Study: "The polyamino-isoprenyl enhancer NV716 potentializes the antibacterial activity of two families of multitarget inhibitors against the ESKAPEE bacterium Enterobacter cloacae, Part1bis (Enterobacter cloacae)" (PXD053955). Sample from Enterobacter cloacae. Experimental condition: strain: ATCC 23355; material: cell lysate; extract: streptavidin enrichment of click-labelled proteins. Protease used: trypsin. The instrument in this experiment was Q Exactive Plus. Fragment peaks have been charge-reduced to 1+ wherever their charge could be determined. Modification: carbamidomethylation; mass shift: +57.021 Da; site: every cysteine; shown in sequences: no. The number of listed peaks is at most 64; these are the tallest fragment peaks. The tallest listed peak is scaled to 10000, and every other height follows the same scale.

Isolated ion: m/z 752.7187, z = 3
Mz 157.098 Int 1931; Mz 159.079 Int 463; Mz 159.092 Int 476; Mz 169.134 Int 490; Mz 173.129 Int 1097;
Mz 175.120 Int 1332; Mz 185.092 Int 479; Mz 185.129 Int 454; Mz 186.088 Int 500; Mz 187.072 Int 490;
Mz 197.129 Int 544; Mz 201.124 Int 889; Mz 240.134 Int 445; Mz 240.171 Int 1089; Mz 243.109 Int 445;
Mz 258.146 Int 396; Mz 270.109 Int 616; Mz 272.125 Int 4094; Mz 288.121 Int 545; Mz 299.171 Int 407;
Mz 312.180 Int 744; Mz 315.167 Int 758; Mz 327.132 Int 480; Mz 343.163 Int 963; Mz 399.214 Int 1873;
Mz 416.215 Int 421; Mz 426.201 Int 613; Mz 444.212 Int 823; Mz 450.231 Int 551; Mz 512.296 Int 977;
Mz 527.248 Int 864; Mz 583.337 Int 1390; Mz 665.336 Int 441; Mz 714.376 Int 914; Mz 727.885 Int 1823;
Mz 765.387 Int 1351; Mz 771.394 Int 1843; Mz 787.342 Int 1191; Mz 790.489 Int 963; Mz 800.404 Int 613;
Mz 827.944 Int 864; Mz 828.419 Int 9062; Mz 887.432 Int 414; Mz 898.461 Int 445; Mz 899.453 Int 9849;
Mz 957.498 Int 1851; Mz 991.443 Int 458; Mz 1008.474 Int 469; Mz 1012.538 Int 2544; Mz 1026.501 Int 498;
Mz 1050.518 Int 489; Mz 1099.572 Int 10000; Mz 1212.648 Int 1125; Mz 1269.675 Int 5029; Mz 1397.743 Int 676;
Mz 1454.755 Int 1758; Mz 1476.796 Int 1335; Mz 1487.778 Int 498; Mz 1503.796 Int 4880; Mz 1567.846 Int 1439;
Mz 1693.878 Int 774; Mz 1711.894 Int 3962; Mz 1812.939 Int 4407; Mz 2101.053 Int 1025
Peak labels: b2 157.098, internal-TG 159.079, internal-SL-CO 173.129, y1 175.120, internal-IA 185.129, internal-GQ 186.088, internal-DA 187.072, internal-SL 201.124, internal-GSL-H2O 240.134, internal-GQG 243.109, internal-GSL 258.146, internal-DAT-H2O 270.109, b3 272.125, internal-DAT 288.121, internal-LGQ 299.171, y2 312.180, a4 315.167, b4 343.163, y3 399.214, a5 416.215, b5-H2O 426.201, b5 444.212, y9^2 450.231, y4 512.296, b6-H2O 527.248, y5 583.337, y6 714.376, y15^2 727.885, y7 771.394, y17^2 827.944, y8 828.419, y19-NH3^2 898.461, y9 899.453, y20^2 957.498, y10 1012.538, b12-H2O 1026.501, y22^2 1050.518, y11 1099.572, y12 1212.648, y13 1269.675, y14 1397.743, y15 1454.755, y16 1567.846, y18-H2O 1693.878, y18 1711.894, y19 1812.939
Top candidate: GVDATTGSLGQGISIAGGMALSHR
Probability correct: 0.99
Elemental formula: C93H158N30O33S
Calculated monoisotopic mass: 2255.1328 Da
Error: +0.6 ppm
Intensity explained: 83%
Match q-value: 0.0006
Observed mass: 2255.134 Da
Residues the ladder does not order: G1-V2